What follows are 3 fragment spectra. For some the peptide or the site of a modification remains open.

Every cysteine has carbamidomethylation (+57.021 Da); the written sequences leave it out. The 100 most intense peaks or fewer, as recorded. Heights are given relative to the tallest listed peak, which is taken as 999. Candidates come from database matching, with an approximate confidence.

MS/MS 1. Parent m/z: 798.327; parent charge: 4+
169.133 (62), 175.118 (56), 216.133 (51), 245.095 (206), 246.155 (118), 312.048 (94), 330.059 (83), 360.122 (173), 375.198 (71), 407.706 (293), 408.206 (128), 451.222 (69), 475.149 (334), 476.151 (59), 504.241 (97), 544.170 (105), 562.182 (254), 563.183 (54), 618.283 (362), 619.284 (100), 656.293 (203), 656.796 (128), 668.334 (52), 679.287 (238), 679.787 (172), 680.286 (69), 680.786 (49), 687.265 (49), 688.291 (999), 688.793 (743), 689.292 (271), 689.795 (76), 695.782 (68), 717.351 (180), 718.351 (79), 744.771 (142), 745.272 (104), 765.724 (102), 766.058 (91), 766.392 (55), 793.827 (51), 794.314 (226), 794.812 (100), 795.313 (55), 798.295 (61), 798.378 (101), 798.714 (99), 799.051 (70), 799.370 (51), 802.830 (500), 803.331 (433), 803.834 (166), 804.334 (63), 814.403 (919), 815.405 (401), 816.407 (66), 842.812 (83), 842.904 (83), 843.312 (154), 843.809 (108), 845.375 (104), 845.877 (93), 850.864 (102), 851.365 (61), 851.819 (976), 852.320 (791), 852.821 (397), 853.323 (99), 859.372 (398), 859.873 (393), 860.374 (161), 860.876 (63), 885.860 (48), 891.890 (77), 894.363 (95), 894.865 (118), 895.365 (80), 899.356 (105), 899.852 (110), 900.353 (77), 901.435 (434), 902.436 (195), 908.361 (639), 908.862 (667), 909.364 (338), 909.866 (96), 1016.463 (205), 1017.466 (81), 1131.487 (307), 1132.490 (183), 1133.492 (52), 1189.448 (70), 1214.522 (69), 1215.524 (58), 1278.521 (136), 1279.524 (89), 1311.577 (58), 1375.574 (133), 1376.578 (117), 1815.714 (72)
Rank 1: SKESVHNHS[Phospho]DGDDVDIPM[Oxidation]DDSPVNEEAR (0.98)
Explained intensity: 88%; Observed mass: 3189.279 Da
Peak identities: 175.118 y1, 216.133 b2, 245.095 internal PM[Oxidation], 246.155 y2, 360.122 internal PM[Oxidation]D, 375.198 y3, 407.706 y7²⁺, 408.206 y7²⁺ 13C, 451.222 y8²⁺, 475.149 internal PM[Oxidation]DD, 476.151 internal PM[Oxidation]DD 13C, 504.241 y4, 562.182 internal PM[Oxidation]DDS, 563.183 internal PM[Oxidation]DDS 13C, 618.283 y5, 619.284 y5 13C, 656.293 y12-CH4SO²⁺, 656.796 y12-CH4SO²⁺ 13C, 668.334 b6, 679.287 y12-H2O²⁺, 679.787 y12-H2O²⁺ 13C, 680.286 y12-H2O²⁺ 13C2, 680.786 y12-H2O²⁺ 13C3, 687.265 b12²⁺, 688.291 y12²⁺, 688.793 y12²⁺ 13C, 689.292 y12²⁺ 13C2, 689.795 y12²⁺ 13C3, 695.782 b13-H3PO4²⁺, 717.351 y6, 718.351 y6 13C, 744.771 b13²⁺, 745.272 b13²⁺ 13C, 793.827 prec-H2O⁴⁺, 802.830 b15-H3PO4²⁺, 803.331 b15-H3PO4²⁺ 13C, 803.834 b15-H3PO4²⁺ 13C2, 804.334 b15-H3PO4²⁺ 13C3, 814.403 y7, 815.405 y7 13C, 816.407 y7 13C2, 842.812 b15-H2O²⁺, 843.312 b15-NH3²⁺, 843.809 b15-NH3²⁺ 13C, 851.819 b15²⁺, 852.320 b15²⁺ 13C, 852.821 b15²⁺ 13C2, 853.323 b15²⁺ 13C3, 859.372 b16-H3PO4²⁺, 859.873 b16-H3PO4²⁺ 13C, 860.374 b16-H3PO4²⁺ 13C2, 860.876 b16-H3PO4²⁺ 13C3, 899.356 b16-H2O²⁺, 899.852 b16-H2O²⁺ 13C, 900.353 b16-H2O²⁺ 13C2, 901.435 y8, 902.436 y8 13C, 908.361 b16²⁺, 908.862 b16²⁺ 13C, 909.364 b16²⁺ 13C2, 909.866 b16²⁺ 13C3, 1016.463 y9, 1017.466 y9 13C, 1131.487 y10, 1132.490 y10 13C, 1133.492 y10 13C2, 1214.522 y11-CH4SO, 1215.524 y11-CH4SO 13C, 1278.521 y11, 1279.524 y11 13C, 1311.577 y12-CH4SO, 1375.574 y12, 1376.578 y12 13C, 1815.714 b16

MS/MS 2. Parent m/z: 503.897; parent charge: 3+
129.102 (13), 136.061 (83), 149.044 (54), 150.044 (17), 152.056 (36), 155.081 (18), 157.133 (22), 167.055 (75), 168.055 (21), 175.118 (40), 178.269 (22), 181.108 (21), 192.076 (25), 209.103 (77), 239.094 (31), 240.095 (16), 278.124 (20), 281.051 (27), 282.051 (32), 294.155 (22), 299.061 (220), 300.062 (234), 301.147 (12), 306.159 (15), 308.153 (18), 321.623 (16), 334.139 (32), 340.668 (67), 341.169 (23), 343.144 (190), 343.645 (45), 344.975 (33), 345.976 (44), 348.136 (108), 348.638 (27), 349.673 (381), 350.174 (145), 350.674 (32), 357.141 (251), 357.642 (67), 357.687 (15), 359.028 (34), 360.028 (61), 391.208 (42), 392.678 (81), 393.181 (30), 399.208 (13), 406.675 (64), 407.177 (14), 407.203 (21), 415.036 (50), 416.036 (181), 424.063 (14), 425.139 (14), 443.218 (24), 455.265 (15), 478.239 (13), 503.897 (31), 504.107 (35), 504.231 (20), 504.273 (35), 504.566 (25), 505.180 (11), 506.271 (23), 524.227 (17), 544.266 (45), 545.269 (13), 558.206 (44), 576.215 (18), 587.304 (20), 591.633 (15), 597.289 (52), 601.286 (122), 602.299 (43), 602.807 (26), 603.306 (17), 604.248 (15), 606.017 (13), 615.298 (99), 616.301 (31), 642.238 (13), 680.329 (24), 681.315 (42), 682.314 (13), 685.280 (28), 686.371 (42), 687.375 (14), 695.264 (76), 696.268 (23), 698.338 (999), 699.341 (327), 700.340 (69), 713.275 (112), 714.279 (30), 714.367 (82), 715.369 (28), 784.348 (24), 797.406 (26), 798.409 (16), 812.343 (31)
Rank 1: AHS[Phospho]ISHVPGTHMR (0.99)
Explained intensity: 66%; Observed mass: 1508.669 Da
Peak identities: 155.081 internal PG, 175.118 y1, 181.108 a2, 209.103 b2, 278.124 b3-H3PO4, 301.147 y5²⁺, 306.159 y2, 308.153 b6-H3PO4²⁺, 340.668 y6-H2O²⁺, 341.169 y6-H2O²⁺ 13C, 348.136 b6-H2O²⁺, 348.638 b6-H2O²⁺ 13C, 349.673 y6²⁺, 350.174 y6²⁺ 13C, 350.674 y6²⁺ 13C2, 357.141 b6²⁺, 357.642 b6²⁺ 13C, 357.687 b7-H3PO4²⁺, 391.208 b4-H3PO4, 393.181 internal PGTH, 399.208 y7²⁺, 406.675 b7²⁺, 407.177 b7²⁺ 13C, 443.218 y3, 478.239 b5-H3PO4, 503.897 prec³⁺, 504.231 prec³⁺ 13C, 504.566 prec³⁺ 13C2, 505.180 internal HS[Phospho]IS, 524.227 internal PGTHM, 544.266 y4, 545.269 y4 13C, 558.206 b5-H2O, 576.215 b5, 601.286 y5, 602.299 y11-H3PO4²⁺, 602.807 y11-H3PO4²⁺ 13C, 603.306 y11-H3PO4²⁺ 13C2, 615.298 b6-H3PO4, 616.301 b6-H3PO4 13C, 680.329 y6-H2O, 681.315 y6-NH3, 682.314 y6-NH3 13C, 685.280 a6, 695.264 b6-H2O, 696.268 b6-H2O 13C, 698.338 y6, 699.341 y6 13C, 700.340 y6 13C2, 713.275 b6, 714.279 b6 13C, 714.367 b7-H3PO4, 715.369 b7-H3PO4 13C, 784.348 a7, 797.406 y7, 798.409 y7 13C, 812.343 b7

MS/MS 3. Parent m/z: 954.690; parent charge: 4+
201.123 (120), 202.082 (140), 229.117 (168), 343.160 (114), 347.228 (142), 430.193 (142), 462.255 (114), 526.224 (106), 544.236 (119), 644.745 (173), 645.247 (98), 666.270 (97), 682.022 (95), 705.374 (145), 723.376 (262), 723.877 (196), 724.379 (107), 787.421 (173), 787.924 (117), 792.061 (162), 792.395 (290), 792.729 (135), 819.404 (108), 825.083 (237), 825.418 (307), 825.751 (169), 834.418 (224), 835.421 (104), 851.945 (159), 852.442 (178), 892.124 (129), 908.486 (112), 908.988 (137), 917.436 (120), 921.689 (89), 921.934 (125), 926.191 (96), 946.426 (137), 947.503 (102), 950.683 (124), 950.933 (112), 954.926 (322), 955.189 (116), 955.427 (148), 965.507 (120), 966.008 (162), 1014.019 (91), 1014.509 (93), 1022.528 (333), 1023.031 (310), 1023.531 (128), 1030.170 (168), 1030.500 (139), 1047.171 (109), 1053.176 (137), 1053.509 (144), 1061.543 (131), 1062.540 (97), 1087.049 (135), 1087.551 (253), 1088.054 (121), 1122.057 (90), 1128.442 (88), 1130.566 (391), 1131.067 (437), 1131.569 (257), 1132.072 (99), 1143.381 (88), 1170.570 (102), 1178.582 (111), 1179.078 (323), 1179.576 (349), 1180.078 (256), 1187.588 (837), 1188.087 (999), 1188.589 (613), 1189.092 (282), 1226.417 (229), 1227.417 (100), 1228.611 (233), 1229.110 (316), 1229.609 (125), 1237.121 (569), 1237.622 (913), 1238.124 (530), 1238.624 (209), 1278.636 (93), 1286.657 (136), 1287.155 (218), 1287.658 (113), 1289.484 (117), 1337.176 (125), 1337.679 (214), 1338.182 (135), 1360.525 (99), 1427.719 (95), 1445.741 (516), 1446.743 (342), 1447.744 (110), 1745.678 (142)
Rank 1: LDNSNSS[Phospho]ESETVVNSENNLEKPSSLNIEKDDLSK (0.55); alternatively LDNSNSSES[Phospho]ETVVNSENNLEKPSSLNIEKDDLSK (0.25); alternatively LDNSNS[Phospho]SESETVVNSENNLEKPSSLNIEKDDLSK (0.15)
Observed mass: 3814.731 Da
Peak identities for the first candidate: 201.123 a2, 202.082 internal NS, 229.117 b2, 343.160 b3, 347.228 y3, 430.193 b4, 462.255 y4, 526.224 b5-H2O, 544.236 b5, 682.022 y18³⁺, 705.374 y6, 723.376 y13²⁺, 723.877 y13²⁺ 13C, 724.379 y13²⁺ 13C2, 787.421 y14²⁺, 787.924 y14²⁺ 13C, 792.061 y21³⁺, 792.395 y21³⁺ 13C, 792.729 y21³⁺ 13C2, 825.083 y22³⁺, 825.418 y22³⁺ 13C, 825.751 y22³⁺ 13C2, 834.418 y7, 835.421 y7 13C, 851.945 y15²⁺, 852.442 y15²⁺ 13C, 908.486 y16²⁺, 908.988 y16²⁺ 13C, 947.503 y8, 965.507 y17²⁺, 966.008 y17²⁺ 13C, 1014.019 y18-NH3²⁺, 1014.509 y18-NH3²⁺ 13C, 1022.528 y18²⁺, 1023.031 y18²⁺ 13C, 1023.531 y18²⁺ 13C2, 1061.543 y9, 1062.540 y9 13C, 1087.049 y19²⁺, 1087.551 y19²⁺ 13C, 1088.054 y19²⁺ 13C2, 1122.057 y20-NH3²⁺, 1130.566 y20²⁺, 1131.067 y20²⁺ 13C, 1131.569 y20²⁺ 13C2, 1132.072 y20²⁺ 13C3, 1143.381 b10, 1178.582 y21-H2O²⁺, 1179.078 y21-NH3²⁺, 1179.576 y21-NH3²⁺ 13C, 1180.078 y21-NH3²⁺ 13C2, 1187.588 y21²⁺, 1188.087 y21²⁺ 13C, 1188.589 y21²⁺ 13C2, 1189.092 y21²⁺ 13C3, 1226.417 b11-H2O, 1227.417 b11-H2O 13C, 1228.611 y22-NH3²⁺, 1229.110 y22-NH3²⁺ 13C, 1229.609 y22-NH3²⁺ 13C2, 1237.121 y22²⁺, 1237.622 y22²⁺ 13C, 1238.124 y22²⁺ 13C2, 1238.624 y22²⁺ 13C3, 1286.657 y23²⁺, 1287.155 y23²⁺ 13C, 1287.658 y23²⁺ 13C2, 1337.176 y24²⁺, 1337.679 y24²⁺ 13C, 1338.182 y24²⁺ 13C2, 1445.741 y13, 1446.743 y13 13C, 1447.744 y13 13C2

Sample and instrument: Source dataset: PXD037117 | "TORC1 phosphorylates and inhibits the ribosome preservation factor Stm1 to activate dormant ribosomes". The study's record names Saccharomyces cerevisiae and Homo sapiens. Sample conditions: extract: phosphopeptides (Fe(III)-IMAC enrichment). The instrument used was Orbitrap Fusion Lumos.